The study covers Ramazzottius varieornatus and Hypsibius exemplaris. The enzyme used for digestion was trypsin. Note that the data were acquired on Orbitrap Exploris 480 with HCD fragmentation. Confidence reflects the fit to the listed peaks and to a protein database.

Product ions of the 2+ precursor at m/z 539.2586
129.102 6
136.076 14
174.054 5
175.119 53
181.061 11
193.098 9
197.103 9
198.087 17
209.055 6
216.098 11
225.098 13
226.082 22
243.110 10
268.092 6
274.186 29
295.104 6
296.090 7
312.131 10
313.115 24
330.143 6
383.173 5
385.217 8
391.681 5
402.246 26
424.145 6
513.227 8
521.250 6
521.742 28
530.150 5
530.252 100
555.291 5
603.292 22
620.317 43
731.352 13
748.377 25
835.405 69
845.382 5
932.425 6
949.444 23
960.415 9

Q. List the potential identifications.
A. QNSQW[+31.9898]QVR
Assignment confidence: 90%

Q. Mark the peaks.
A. 175.119 y1; 274.186 y2; 402.246 y3; 620.317 y4; 748.377 y5; 835.405 y6; 949.444 y7; 243.110 b2; 330.143 b3; 385.217 y3-NH3; 603.292 y4-NH3; 731.352 y5-NH3; 932.425 y7-NH3; 225.098 b2-H2O; 226.082 b2-NH3; 312.131 b3-H2O; 313.115 b3-NH3; 530.252 precursor-H2O 2+; 198.087 int SQ-H2O; 216.098 int SQ

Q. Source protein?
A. Vitellogenin domain-containing protein (RvY_01091-1, A0A1D1UL60, Ramazzottius varieornatus), residues 2958 to 2965.

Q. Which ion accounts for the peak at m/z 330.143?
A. The signal at m/z 330.143 is annotated b3: the first 3 residues (QNS), charge 1+.